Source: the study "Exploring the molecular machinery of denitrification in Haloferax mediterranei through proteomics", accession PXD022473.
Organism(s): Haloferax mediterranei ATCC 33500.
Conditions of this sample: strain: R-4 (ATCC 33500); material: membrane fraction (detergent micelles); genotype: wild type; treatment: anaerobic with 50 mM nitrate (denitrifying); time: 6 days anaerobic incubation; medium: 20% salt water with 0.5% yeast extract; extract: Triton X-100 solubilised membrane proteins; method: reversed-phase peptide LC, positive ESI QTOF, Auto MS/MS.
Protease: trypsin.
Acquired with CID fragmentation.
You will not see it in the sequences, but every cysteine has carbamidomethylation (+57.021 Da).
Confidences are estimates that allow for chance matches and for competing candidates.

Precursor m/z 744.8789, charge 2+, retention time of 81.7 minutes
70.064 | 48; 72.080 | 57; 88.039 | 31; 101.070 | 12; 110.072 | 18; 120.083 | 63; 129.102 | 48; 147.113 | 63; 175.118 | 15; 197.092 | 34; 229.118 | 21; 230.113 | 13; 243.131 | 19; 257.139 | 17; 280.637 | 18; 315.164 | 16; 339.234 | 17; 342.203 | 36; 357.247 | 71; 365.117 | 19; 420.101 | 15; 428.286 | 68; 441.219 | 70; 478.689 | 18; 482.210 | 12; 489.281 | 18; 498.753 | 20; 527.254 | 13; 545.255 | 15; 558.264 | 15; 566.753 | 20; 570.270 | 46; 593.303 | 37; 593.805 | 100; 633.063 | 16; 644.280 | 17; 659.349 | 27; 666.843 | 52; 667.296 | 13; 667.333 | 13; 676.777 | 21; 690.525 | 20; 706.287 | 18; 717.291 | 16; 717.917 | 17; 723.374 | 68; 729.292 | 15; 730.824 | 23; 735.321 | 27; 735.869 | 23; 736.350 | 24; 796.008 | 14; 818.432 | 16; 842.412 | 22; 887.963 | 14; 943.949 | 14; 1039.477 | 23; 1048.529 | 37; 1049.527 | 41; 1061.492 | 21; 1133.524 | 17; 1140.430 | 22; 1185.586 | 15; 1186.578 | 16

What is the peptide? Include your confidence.
(carb)-LFHETQFDAPLK (85%) / something else (15%)

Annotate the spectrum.
147.113 = y1, 357.247 = y3, 428.286 = y4, 818.432 = y7, 1048.529 = y9, 1185.586 = y10, 593.303 = y10^2+, 666.843 = y11^2+, 441.219 = b3, 570.270 = b4, 566.753 = b9^2+, 129.102 = a1, 735.869 = prec-H2O^2+, 736.350 = prec-NH3^2+, 230.113 = internal TQ, 70.064 = Imm-P, 88.039 = Imm-D, 101.070 = Imm-Q, 110.072 = Imm-H, 120.083 = Imm-F, 1049.527 = y9 iso1

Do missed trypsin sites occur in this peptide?
No site was missed.

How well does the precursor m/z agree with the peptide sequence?
The theoretical m/z is 744.8777, which gives an error of +1.6 ppm.

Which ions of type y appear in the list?
y1, y3, y4, y7, y9, y10 and y11.

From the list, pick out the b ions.
b3, b4 and b9.